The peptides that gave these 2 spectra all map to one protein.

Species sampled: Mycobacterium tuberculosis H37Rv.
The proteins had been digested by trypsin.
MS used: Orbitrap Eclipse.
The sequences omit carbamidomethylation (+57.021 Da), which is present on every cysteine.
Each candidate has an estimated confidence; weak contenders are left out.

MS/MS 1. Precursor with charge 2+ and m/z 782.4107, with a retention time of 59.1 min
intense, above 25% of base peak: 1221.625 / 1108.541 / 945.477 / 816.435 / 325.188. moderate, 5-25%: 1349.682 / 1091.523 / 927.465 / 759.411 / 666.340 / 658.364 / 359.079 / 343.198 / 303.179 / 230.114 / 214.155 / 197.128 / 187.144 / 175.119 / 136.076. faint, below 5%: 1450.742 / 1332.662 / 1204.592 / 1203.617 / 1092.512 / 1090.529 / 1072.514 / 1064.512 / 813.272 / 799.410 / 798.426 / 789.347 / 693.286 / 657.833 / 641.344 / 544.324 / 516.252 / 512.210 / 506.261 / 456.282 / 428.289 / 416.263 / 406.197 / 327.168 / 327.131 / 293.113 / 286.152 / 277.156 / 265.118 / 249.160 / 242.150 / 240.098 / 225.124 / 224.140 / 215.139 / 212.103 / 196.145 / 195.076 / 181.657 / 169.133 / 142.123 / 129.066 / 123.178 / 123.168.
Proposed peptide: ITQIYEGTNQIQR (99%)
Explained peaks:
Y immonium: 136.076
y1: 175.119
a2: 187.144
b2-18: 197.128
int TQ-18: 212.103
int QI-28: 214.155
b2: 215.139
int TQ: 230.114
int QI: 242.150
int IY-28: 249.160
int YE-28: 265.118
int IY: 277.156
y2-17: 286.152
int YE: 293.113
y2: 303.179
b3-18: 325.188
b3: 343.198
int IYE: 406.197
y3: 416.263
a4: 428.289
b4: 456.282
int TQIY: 506.261
y4: 544.324
y5-17: 641.344
y5: 658.364
y11-18^2+: 666.340
y6: 759.411
y7-18: 798.426
y7-17: 799.410
y7: 816.435
y8-18: 927.465
y8: 945.477
y9-18: 1090.529
y9-17: 1091.523
y9: 1108.541
y10-18: 1203.617
y10-17: 1204.592
y10: 1221.625
y11-17: 1332.662
y11: 1349.682
y12: 1450.742

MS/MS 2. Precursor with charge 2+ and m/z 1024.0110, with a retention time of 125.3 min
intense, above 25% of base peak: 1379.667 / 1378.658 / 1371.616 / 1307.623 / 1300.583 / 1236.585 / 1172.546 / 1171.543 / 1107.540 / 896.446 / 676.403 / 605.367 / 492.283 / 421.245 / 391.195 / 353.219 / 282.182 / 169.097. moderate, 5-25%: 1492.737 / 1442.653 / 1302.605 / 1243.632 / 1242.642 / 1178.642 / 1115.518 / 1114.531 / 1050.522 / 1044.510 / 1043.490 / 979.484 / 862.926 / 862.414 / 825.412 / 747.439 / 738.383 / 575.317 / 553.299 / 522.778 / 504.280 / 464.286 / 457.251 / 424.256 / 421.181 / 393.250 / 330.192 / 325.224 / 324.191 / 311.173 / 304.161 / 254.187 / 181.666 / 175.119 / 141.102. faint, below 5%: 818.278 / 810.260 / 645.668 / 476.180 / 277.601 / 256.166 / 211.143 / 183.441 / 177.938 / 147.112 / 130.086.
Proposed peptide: (-17.03)-QVLPALAAEGAM(+15.99)ASYALSER (99%)
Explained peaks:
int PA-28: 141.102
int PA: 169.097
y1: 175.119
int LP: 211.143
int ALA: 256.166
int LPA: 282.182
y2: 304.161
b3: 324.191
int PALA: 353.219
y3: 391.195
a4: 393.250
b4: 421.245
int PALAA: 424.256
a5: 464.286
b5: 492.283
y4: 504.280
int PALAAE: 553.299
y5: 575.317
b6: 605.367
b7: 676.403
y6: 738.383
b8: 747.439
y7: 825.412
y17^2+: 862.414
y8: 896.446
y9-64: 979.484
y9: 1043.490
y10-64: 1050.522
y11-64: 1107.540
y10: 1114.531
y11: 1171.543
y11 isotope: 1172.546
y12-64: 1236.585
y12: 1300.583
y13-64: 1307.623
y13: 1371.616
y14-64: 1378.658
y14-64 isotope: 1379.667
y14: 1442.653

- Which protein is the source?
  Probable acyl-CoA dehydrogenase FadE25 (fadE25, P9WQG1).

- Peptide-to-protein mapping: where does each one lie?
  QVLPALAAEGAMASYALSER (118-137), ITQIYEGTNQIQR (368-380).

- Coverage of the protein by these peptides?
  Sequence coverage is 8% (33 of 389 residues).